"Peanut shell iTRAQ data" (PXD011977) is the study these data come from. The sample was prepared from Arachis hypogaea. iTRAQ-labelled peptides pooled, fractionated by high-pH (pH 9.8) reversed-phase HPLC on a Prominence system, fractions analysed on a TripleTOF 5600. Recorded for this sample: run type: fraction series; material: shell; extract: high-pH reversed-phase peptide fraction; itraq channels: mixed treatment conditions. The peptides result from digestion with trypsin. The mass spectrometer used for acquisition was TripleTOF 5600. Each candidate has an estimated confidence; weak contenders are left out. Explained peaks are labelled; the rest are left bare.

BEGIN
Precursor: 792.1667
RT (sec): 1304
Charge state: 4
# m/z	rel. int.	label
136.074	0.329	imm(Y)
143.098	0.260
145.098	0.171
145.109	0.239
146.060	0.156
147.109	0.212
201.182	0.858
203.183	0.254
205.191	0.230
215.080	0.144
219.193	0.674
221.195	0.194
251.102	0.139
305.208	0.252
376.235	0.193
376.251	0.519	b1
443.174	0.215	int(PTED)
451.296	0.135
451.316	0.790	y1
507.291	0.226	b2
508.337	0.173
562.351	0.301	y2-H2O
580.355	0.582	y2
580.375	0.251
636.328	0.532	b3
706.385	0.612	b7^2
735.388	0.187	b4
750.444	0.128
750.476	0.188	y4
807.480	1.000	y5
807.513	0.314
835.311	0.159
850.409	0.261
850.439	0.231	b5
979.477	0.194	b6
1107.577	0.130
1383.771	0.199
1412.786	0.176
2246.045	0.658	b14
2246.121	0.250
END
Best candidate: [iTRAQ8plex]-AMEVDEK[iTRAQ8plex]PTEDYNDIGGLEK[iTRAQ8plex] - secure, 99%
Mods: an iTRAQ 8-plex tag on the N-terminus, an iTRAQ 8-plex tag on K7 and an iTRAQ 8-plex tag on K20
Cleavages seen: 12 of 19
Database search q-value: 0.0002
Order not fixed by the main ion series: P8-D14, G17-L18